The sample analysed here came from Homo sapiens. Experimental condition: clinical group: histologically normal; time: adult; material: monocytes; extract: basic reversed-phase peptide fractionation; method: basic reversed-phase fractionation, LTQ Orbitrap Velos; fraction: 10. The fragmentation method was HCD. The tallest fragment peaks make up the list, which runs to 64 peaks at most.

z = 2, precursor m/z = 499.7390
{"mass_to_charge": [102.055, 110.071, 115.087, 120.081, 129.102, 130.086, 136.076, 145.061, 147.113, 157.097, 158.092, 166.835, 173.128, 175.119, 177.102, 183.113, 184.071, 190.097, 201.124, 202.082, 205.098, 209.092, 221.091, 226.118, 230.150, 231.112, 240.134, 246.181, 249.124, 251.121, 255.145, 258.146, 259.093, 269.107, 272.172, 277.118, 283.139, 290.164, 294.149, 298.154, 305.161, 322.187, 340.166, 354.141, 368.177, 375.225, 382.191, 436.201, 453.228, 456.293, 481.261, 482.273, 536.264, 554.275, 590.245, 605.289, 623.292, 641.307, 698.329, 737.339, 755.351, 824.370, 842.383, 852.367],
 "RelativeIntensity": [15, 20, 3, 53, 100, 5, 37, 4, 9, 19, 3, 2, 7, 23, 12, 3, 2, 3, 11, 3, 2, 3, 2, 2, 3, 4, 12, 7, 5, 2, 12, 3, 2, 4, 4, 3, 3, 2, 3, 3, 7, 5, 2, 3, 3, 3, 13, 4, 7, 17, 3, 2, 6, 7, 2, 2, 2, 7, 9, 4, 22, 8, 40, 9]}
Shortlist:
1) (carb)-LSGGSTMFR 99%
Mods: carbamylation on the N-terminus
Calculated mass: 997.4651 Da
Share of listed intensity explained: 55%
Backbone bonds with an ion: 8 of 8
Neutral mass: 997.463 Da
Peak annotations:
120.081: immonium F
129.102: a1
145.061: SG internal
157.097: b1
158.092: y1-NH3
175.119: y1
184.071: SGG-H2O internal
202.082: SGG internal
226.118: b2-H2O
283.139: b3-H2O
305.161: y2-NH3
322.187: y2
436.201: y3-NH3
453.228: y3
536.264: y4-H2O
554.275: y4
623.292: y5-H2O
641.307: y5
698.329: y6
737.339: y7-H2O
755.351: y7
842.383: y8